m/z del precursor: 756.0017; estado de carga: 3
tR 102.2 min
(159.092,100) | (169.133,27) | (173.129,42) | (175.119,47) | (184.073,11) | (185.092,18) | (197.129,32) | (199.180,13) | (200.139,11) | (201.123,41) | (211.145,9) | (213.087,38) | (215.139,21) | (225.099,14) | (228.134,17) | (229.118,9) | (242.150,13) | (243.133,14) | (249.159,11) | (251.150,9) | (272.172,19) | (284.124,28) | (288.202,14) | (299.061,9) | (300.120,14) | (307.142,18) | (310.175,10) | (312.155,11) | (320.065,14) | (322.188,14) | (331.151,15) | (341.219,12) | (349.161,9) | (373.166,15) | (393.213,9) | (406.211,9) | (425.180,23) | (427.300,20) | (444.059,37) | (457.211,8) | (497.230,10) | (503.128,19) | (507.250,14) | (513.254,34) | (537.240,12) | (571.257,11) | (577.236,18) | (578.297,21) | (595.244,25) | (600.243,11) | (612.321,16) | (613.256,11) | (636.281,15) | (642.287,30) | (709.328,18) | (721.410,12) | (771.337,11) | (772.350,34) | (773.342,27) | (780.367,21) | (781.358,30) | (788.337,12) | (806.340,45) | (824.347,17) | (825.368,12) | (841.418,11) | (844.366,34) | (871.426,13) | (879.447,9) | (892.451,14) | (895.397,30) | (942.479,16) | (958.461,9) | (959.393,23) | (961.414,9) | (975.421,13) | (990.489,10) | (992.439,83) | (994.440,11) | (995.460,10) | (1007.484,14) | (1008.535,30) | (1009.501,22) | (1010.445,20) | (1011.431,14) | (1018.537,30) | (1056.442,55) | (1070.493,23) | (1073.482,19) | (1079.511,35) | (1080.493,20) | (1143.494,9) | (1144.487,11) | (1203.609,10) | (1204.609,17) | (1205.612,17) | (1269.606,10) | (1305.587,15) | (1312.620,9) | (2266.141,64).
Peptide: NPHSAESTWLSPDAMANM(ox)YK
ID confidence: 99%
Lower-ranked matches: -
Chemical formula: C97H144N26O33S2 | Error: +0.1 ppm | Bonds covered: 14 of 19
Fragment ions: 159.092 [Imm-W]; 284.124 [internal PDA]; 300.120 [internal SPD]; 310.175 [y2]; 331.151 [b3-H2O]; 349.161 [b3]; 393.213 [y3-CH4SO]; 425.180 [internal HSAE]; 457.211 [y3]; 571.257 [y4]; 600.243 [internal PDAMAN]; 636.281 [b6]; 642.287 [y5]; 709.328 [y6-CH4SO]; 772.350 [y13++]; 773.342 [y6]; 780.367 [y7-CH4SO]; 806.340 [b8-H2O]; 824.347 [b8]; 844.366 [y7]; 895.397 [y8-CH4SO]; 959.393 [y8]; 992.439 [b9-H2O]; 1010.445 [b9]; 1056.442 [y9]; 1143.494 [y10]

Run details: Derived from Schistosoma mansoni. Conditions of this sample: material: male posterior third (back end); time: adult, 45 days after mouse infection; sex: male. Cleavage enzyme: trypsin.